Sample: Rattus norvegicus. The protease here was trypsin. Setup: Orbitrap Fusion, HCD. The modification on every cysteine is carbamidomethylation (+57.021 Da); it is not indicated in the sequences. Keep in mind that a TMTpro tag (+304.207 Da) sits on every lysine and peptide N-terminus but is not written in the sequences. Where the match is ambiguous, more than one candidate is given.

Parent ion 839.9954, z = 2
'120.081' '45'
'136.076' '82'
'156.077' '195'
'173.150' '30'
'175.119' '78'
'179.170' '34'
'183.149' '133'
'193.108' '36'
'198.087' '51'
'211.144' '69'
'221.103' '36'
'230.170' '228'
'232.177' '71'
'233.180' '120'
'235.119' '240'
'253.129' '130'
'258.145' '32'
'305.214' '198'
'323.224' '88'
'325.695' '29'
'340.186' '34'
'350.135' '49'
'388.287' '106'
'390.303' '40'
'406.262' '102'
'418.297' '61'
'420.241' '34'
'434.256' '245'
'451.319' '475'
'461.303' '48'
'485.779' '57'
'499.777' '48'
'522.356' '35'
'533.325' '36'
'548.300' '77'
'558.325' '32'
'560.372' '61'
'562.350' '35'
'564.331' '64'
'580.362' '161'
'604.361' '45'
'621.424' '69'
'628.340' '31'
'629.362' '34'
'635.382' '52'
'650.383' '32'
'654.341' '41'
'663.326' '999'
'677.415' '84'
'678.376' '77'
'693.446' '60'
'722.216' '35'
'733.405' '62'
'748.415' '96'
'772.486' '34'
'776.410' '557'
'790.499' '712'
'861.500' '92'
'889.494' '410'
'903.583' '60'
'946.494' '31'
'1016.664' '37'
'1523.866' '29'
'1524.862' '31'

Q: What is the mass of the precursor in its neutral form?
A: 1677.976 Da. Working: subtract the proton mass 1.00728 from the m/z, then multiply by 2.

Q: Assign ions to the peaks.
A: 183.149 = internal LP-CO | 211.144 = internal LP | 305.214 = cleaved tag | 340.186 = internal PLE | 406.262 = a1+ | 434.256 = b1+ | 451.319 = y1+ | 548.300 = b2+ | 562.350 = y2-H2O+ | 580.362 = y2+ | 663.326 = b3+ | 693.446 = y3+ | 748.415 = a4+ | 772.486 = y4-H2O+ | 776.410 = b4+ | 790.499 = y4+ | 861.500 = a5+ | 889.494 = b5+ | 903.583 = y5+ | 1016.664 = y6+

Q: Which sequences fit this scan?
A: ENDLLPLEK
P(correct): 0.99

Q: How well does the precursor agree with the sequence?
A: The theoretical m/z is 839.9972, which gives an error of -2.1 ppm.

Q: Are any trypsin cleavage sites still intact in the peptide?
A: It has none.